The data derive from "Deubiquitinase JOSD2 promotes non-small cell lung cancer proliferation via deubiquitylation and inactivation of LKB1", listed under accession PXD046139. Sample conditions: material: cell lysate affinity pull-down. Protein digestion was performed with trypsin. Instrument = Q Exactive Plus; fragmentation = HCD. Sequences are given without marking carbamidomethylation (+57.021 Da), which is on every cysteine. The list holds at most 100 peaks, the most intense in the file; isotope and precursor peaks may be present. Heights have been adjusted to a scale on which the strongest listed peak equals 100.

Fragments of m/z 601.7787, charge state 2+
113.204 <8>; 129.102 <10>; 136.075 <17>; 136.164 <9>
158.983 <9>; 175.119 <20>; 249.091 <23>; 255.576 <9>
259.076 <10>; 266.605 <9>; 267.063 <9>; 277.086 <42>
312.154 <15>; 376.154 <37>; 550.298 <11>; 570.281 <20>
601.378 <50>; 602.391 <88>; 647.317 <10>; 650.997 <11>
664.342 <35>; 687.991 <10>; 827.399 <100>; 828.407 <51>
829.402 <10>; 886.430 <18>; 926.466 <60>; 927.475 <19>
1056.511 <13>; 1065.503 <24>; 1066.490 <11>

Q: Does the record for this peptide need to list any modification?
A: Yes, the peptide has oxidation on M1.

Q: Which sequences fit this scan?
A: M(ox)EVYNEFVR (prob. 99%)

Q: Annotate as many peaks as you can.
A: 175.119 [y1], 550.298 [y4], 664.342 [y5], 827.399 [y6], 926.466 [y7], 277.086 [b2], 376.154 [b3], 647.317 [y5-NH3], 259.076 [b2-H2O], 312.154 [b3-CH4SO], 249.091 [a2], 136.075 [imm(Y)], 828.407 [y6 isotope], 829.402 [y6 2nd isotope], 927.475 [y7 isotope]

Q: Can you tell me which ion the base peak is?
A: The ion observed at m/z 827.399 is y6. It represents the last 6 residues (YNEFVR), charge 1+.